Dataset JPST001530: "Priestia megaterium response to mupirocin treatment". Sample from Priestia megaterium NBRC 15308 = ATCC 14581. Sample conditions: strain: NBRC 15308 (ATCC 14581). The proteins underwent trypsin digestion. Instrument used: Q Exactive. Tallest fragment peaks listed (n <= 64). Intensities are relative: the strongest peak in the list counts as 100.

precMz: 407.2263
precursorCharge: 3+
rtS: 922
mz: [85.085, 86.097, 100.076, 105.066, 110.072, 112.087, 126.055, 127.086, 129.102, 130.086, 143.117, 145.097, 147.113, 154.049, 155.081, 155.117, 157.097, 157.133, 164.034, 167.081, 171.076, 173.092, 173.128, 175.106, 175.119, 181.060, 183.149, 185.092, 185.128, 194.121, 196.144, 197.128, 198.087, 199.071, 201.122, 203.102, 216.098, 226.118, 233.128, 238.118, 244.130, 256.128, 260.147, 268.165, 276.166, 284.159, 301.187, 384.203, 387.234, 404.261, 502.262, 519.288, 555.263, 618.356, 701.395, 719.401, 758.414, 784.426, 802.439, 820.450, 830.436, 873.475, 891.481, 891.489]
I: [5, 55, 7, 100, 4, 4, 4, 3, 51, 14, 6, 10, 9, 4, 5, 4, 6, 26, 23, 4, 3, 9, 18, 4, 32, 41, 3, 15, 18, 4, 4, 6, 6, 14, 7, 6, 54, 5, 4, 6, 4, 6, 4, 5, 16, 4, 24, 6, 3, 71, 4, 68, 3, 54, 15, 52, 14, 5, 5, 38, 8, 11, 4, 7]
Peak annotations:
- y1, 175.119
- y2, 276.166
- y3, 404.261
- y4, 519.288
- y4²⁺, 260.147
- y5, 618.356
- y6, 719.401
- y7, 820.450
- y8, 891.489
- b2, 216.098
- y3-NH3, 387.234
- y3-NH3²⁺, 194.121
- y4-NH3, 502.262
- y7-H2O, 802.439
- y8-H2O, 873.475
- b2-H2O, 198.087
- b2-NH3, 199.071
- a3, 301.187
- internal AT-CO, 145.097
- internal AT-H2O, 155.081
- internal LA-CO, 157.133
- internal AT, 173.092
- internal TV-CO, 173.128
- internal TT-CO, 175.106
- internal TT-H2O, 185.092
- internal LA, 185.128
- internal TV, 201.122
- internal TT, 203.102
- internal DK, 244.130
- imm L/I, 86.097
- imm R-NH3, 112.087
What it could be:
1. SQLATTVDKTR, almost certain, 99%
Formula: C50H90N16O19; Matched intensity: 62%; Bonds covered: 9 of 10; Organism: Priestia megaterium; Neutral mass: 1218.657 Da; Order taken from the database: S1-Q2